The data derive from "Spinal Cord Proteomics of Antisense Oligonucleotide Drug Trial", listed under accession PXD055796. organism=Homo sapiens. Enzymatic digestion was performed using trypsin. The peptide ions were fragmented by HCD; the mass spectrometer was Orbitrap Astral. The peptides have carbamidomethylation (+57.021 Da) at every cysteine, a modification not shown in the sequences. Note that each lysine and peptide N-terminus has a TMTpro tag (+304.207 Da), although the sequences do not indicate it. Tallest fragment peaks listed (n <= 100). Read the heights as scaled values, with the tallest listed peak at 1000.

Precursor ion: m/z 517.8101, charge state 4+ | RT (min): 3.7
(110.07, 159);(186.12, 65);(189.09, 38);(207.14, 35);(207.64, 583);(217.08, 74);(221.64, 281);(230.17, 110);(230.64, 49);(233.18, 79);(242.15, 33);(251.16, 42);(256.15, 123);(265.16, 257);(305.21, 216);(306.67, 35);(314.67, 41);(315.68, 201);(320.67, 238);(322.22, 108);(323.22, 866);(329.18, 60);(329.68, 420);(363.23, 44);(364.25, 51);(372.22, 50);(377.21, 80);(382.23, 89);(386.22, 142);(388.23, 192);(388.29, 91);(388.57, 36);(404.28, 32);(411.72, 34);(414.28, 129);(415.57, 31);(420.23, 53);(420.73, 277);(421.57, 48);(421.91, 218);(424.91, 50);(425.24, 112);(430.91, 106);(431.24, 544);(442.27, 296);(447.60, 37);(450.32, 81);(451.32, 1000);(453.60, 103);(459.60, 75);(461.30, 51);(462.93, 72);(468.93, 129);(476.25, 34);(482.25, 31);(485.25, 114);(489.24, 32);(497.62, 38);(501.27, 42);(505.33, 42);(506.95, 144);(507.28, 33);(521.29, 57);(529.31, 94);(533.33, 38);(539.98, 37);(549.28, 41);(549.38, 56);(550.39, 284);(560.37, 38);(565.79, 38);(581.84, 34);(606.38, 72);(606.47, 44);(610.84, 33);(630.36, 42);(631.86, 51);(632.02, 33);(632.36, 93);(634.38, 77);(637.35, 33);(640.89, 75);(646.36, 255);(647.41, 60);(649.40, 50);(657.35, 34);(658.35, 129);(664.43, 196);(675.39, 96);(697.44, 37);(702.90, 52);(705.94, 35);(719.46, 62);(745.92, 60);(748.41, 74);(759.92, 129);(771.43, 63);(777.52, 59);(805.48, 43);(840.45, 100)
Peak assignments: y1 +K 451.32 | y6^2 649.40 | y7^2 +L 705.94 | b1 +H 442.27 | b1^2 221.64 | b2 +S 529.31 | b2^2 265.16 | b3 +E 658.35 | b3^2 329.68 | b4 +L 771.43 | b4^2 386.22 | y6-NH3^2 640.89 | b2-H2O^2 256.15 | b3-H2O^2 320.67 | b4-H2O^2 377.21 | a1 414.28 | immonium H 110.07 | tag ion 305.21
Rank 1: HSELKDAVEK (medium); or HSELKDAEVK (very low)